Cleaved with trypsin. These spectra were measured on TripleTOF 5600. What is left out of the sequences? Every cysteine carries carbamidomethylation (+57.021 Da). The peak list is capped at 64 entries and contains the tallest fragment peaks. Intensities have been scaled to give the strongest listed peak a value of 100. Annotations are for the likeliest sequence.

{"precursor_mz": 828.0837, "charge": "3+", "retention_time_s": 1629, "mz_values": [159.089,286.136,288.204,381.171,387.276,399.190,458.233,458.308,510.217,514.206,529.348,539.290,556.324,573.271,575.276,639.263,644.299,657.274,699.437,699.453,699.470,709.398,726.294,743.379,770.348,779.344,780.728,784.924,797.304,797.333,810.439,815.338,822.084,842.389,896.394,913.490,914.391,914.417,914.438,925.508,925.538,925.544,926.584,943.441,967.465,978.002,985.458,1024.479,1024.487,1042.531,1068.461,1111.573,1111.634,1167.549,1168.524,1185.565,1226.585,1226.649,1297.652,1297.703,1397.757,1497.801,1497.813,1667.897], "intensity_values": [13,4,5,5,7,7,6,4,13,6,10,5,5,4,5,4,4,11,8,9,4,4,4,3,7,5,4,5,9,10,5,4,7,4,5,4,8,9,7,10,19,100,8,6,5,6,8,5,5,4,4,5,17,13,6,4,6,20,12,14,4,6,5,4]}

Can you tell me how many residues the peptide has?
Residue count: 24.

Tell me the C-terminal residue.
R = arginine.

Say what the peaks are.
imm W: 159.089
int VAD: 286.136
y2: 288.204
b4-H2O: 381.171
y3: 387.276
b4: 399.190
y4: 458.308
b5-H2O: 510.217
y5: 529.348
int PEGLAA: 539.290
y10^2: 556.324
b6-H2O: 639.263
b6: 657.274
y7: 699.453
b7-H2O: 726.294
y15^2: 784.924
b8-H2O: 797.333
b8: 815.338
p-H2O^3: 822.084
b9-H2O: 896.394
y18^2: 913.490
b9: 914.417
y9: 925.544
b10-H2O: 967.465
y19^2: 978.002
b10: 985.458
y20^2: 1042.531
b11-H2O: 1068.461
y10: 1111.634
b12-H2O: 1167.549
b12: 1185.565
y11: 1226.649
y12: 1297.703
y14: 1497.801
y16: 1667.897

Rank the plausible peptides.
(ac)-TGPTEESAVATVADWPEGLAAVLR
Confidence: very strong, 99%
Also possible: none